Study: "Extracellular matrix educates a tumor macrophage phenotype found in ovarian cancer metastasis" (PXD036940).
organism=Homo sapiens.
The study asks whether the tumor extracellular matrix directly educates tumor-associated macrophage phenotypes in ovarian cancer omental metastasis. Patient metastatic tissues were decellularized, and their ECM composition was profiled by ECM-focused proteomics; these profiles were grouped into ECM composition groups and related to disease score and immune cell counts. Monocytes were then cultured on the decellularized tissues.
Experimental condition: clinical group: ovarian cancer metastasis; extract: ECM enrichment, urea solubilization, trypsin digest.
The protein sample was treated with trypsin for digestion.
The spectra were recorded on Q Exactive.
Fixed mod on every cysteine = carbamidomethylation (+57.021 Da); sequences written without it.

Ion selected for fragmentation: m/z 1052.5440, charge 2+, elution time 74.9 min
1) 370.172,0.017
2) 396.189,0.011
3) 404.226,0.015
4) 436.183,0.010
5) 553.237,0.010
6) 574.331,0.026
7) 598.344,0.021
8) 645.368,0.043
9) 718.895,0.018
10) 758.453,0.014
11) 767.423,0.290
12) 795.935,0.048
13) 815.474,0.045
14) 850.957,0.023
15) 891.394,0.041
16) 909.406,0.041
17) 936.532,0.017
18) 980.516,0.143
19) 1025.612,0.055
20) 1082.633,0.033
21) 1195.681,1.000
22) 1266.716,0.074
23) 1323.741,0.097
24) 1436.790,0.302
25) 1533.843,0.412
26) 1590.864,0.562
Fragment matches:
* 370.17 = internal P[Oxidation]GAQ
* 396.19 = internal QGPP[Oxidation]
* 404.23 = y4
* 553.24 = b7-H2O
* 574.33 = y6
* 598.34 = y13 2+
* 645.37 = y7
* 718.90 = y16 2+
* 758.45 = y8
* 767.42 = y17 2+
* 795.94 = y18 2+
* 815.47 = y9
* 850.96 = y19-H2O 2+
* 891.39 = b11-H2O
* 909.41 = b11
* 980.52 = y22 2+
* 1025.61 = y11
* 1082.63 = y12
* 1195.68 = y13
* 1266.72 = y14
* 1323.74 = y15
* 1436.79 = y16
* 1533.84 = y17
* 1590.86 = y18
Leading candidate: GSP[Oxidation]GAQGPP[Oxidation]GAP[Oxidation]GPLGIAGITGAR
Confidence: about even, 50%
Competing matches: none in contention
Observed mass: 2103.073 Da